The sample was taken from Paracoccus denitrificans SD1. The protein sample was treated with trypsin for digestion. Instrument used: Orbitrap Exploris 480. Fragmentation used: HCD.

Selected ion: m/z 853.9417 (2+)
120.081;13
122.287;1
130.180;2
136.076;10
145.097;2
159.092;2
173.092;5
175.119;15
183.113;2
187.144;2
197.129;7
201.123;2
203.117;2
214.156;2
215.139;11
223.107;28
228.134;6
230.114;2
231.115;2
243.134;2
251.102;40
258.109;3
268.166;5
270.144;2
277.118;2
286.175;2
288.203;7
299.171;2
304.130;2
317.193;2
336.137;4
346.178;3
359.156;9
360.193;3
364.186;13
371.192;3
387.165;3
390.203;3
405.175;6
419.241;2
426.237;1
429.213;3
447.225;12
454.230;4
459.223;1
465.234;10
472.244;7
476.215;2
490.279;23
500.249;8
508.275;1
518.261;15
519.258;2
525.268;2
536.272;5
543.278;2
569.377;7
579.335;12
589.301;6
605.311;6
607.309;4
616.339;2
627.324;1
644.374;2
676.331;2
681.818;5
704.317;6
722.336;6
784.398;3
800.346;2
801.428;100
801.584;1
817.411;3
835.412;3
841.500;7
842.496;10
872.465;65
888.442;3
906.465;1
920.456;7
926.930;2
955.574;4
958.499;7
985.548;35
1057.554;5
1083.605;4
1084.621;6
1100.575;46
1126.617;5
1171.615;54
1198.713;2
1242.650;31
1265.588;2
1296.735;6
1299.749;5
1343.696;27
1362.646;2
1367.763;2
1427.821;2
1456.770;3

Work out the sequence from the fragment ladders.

The precursor appears at m/z 853.9417 with charge 2+; its neutral mass is 1705.869 Da.

y series, read from the C-terminus, starting from water plus a proton (19.018):
y1 175.119: +156.101 = R
y2 288.203: +113.084 = L/I
y3 419.241: +131.038 = M
y4 490.279: +71.038 = A
y5 605.311: +115.032 = D
y7 801.428: +196.117 = a gap that fits P + V (order open)
y8 872.465: +71.037 = A
y9 985.548: +113.083 = L/I
y10 1100.575: +115.027 = D
y11 1171.615: +71.040 = A
y12 1242.650: +71.035 = A
y13 1343.696: +101.046 = T
y14 1456.770: +113.074 = L/I
What is left from the last y ion to MH+: 250.11 = a gap that fits S + Y (order open)

b ladder from the N-terminus, baseline proton = 1.007:
b2 251.102: +250.095 = a gap that fits C + F, or S + Y (order open)
b3 364.186: +113.084 = L/I
b4 465.234: +101.048 = T
b5 536.272: +71.038 = A
b6 607.309: +71.037 = A
b7 722.336: +115.027 = D
b8 835.412: +113.076 = L/I

These singly charged ions give only part of the sequence: <gap 250.095>LTAADLA<gap 196.117>DAMLR. Mass does not tell L from I, so L stands for either.

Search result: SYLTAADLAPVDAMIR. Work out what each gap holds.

The gap of 250.095 is SY, calculated 250.095.
The gap of 196.117 is PV, calculated 196.121.
The whole peptide comes to 1705.871 Da, against 1705.869 measured.

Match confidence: confident, 99%
Peak assignments: 136.076 is immonium Y, 145.097 is internal TA-CO, 173.092 is internal TA, 175.119 is y1, 187.144 is internal LT-CO, 197.129 is internal PV, 215.139 is internal LT, 223.107 is a2, 251.102 is b2, 258.109 is internal AAD, 268.166 is internal APV, 286.175 is internal LTA, 288.203 is y2, 346.178 is b3-H2O, 359.156 is internal TAAD, 364.186 is b3, 371.192 is internal AADL, 419.241 is y3, 447.225 is b4-H2O, 465.234 is b4, 490.279 is y4, 508.275 is a5, 518.261 is b5-H2O, 536.272 is b5, 589.301 is b6-H2O, 605.311 is y5, 607.309 is b6, 722.336 is b7, 784.398 is y7-NH3, 801.428 is y7, 817.411 is b8-H2O, 835.412 is b8, 872.465 is y8, 888.442 is b9-H2O, 985.548 is y9, 1100.575 is y10, 1171.615 is y11, 1242.650 is y12, 1343.696 is y13, 1456.770 is y14
Looks chimeric with: INIAGLNDNTIPILAR, charge 2, m/z 854.49; its peaks: 228.134 is b2, 569.377 is y5, 1126.617 is y10, 1296.735 is y12, 1367.763 is y13